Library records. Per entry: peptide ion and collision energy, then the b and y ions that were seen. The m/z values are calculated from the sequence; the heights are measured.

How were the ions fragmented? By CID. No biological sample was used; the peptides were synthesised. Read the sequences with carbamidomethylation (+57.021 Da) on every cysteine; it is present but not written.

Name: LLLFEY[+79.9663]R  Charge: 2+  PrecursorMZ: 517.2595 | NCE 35
175.119 = 2 y1, 227.175 = 49 b2, 340.259 = 27 b3, 404.175 = 32 y5++, 418.149 = 12 y2, 460.717 = 17 y6++, 487.328 = 12 b4, 547.191 = 20 y3
616.370 = 9 b5, 694.260 = 83 y4, 807.344 = 100 y5, 859.400 = 2 b6, 920.428 = 2 y6

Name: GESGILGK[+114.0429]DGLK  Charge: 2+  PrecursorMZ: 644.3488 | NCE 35
260.197 = 2 y2, 274.103 = 3 b3, 317.218 = 13 y3, 331.125 = 3 b4, 422.748 = 4 y7++, 428.730 = 1 b8++, 432.245 = 13 y4, 444.209 = 15 b5
479.290 = 3 y8++, 507.801 = 8 y9++, 551.317 = 59 y10++, 557.293 = 17 b6, 614.314 = 4 b7, 615.838 = 7 y11++, 674.383 = 12 y5, 731.405 = 100 y6
844.489 = 79 y7, 856.452 = 8 b8, 957.573 = 5 y8, 971.479 = 12 b9, 1014.594 = 6 y9, 1028.501 = 2 b10, 1101.626 = 4 y10, 1141.585 = 11 b11

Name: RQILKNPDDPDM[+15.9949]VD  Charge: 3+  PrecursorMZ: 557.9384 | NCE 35
233.113 = 3 y2, 483.280 = 4 b8++, 511.335 = 1 b4, 540.793 = 5 b9++, 592.228 = 1 y5, 646.833 = 4 b11++, 720.351 = 100 b12++, 769.885 = 83 b13++

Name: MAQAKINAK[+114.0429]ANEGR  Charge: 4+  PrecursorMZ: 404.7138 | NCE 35
175.119 = 10 y1, 203.085 = 10 b2, 232.140 = 7 y2, 331.143 = 2 b3, 357.531 = 3 b9+++, 361.183 = 7 y3, 362.860 = 2 y9+++, 379.205 = 2 b7++
381.210 = 5 b10+++, 394.704 = 2 y6++, 414.723 = 1 b8++, 419.224 = 1 b11+++, 429.237 = 19 y11+++, 462.238 = 3 b12+++, 471.923 = 47 y12+++, 475.226 = 7 y4
487.244 = 3 y8++, 495.602 = 100 y13+++, 543.786 = 1 y9++, 546.263 = 7 y5, 607.834 = 3 y10++, 643.360 = 11 b6

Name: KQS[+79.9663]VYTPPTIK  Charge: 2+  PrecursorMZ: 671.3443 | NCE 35
257.161 = 9 b2, 260.197 = 3 y2, 278.179 = 1 y5++, 361.245 = 3 y3, 410.234 = 7 y7++, 424.159 = 1 b3, 442.699 = 1 b7++, 458.297 = 5 y4
459.768 = 2 y8++, 523.228 = 2 b4, 541.750 = 4 b9++, 543.268 = 2 y9++, 555.350 = 100 y5, 598.292 = 9 b10++, 607.297 = 10 y10++, 656.398 = 22 y6
686.291 = 4 b5, 787.339 = 17 b6, 819.461 = 33 y7, 918.529 = 20 y8, 1082.492 = 1 b9, 1085.528 = 10 y9, 1195.576 = 5 b10

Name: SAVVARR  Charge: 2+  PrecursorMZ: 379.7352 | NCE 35
159.076 = 46 b2, 175.119 = 100 y1, 251.166 = 29 y4++, 258.145 = 57 b3, 292.679 = 16 b6++, 300.701 = 88 y5++, 331.220 = 11 y2, 336.219 = 32 y6++
357.213 = 19 b4, 402.257 = 46 y3, 428.250 = 6 b5, 501.326 = 59 y4, 584.352 = 89 b6, 600.394 = 15 y5

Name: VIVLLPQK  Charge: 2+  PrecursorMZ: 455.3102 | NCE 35
213.160 = 31 b2, 312.228 = 11 b3, 349.234 = 6 y6++, 372.224 = 9 y3, 425.312 = 8 b4, 485.308 = 13 y4, 538.396 = 7 b5, 598.392 = 22 y5
697.461 = 100 y6, 763.508 = 2 b7, 810.545 = 1 y7

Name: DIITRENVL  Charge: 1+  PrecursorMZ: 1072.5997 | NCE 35
599.351 = 6 b5, 630.357 = 3 y5, 728.394 = 4 b6, 731.405 = 3 y6, 842.437 = 8 b7, 844.489 = 7 y7, 941.505 = 12 b8, 957.573 = 100 y8

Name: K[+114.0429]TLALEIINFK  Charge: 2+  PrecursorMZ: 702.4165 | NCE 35
294.181 = 13 y2, 344.193 = 23 b2, 382.221 = 4 y6++, 385.724 = 1 b6++, 408.224 = 36 y3, 438.763 = 12 y7++, 442.266 = 2 b7++, 457.277 = 33 b3
498.808 = 1 b8++, 521.308 = 42 y4, 528.314 = 33 b4, 555.830 = 3 b9++, 581.348 = 2 y10++, 629.364 = 4 b10++, 634.392 = 36 y5, 641.398 = 36 b5
763.435 = 58 y6, 770.441 = 22 b6, 876.519 = 68 y7, 883.525 = 31 b7, 947.556 = 86 y8, 996.609 = 38 b8, 1060.640 = 100 y9, 1110.652 = 14 b9
1161.688 = 12 y10, 1257.720 = 11 b10

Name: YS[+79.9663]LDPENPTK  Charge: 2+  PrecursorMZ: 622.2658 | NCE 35
331.069 = 7 b2, 343.179 = 3 y6++, 345.213 = 18 y3, 444.153 = 3 b3, 457.235 = 2 y8++, 459.256 = 11 y4, 559.180 = 61 b4, 588.299 = 3 y5
685.352 = 100 y6, 785.275 = 6 b6, 800.378 = 29 y7, 899.318 = 10 b7, 913.463 = 14 y8, 1080.461 = 4 y9, 1097.419 = 1 b9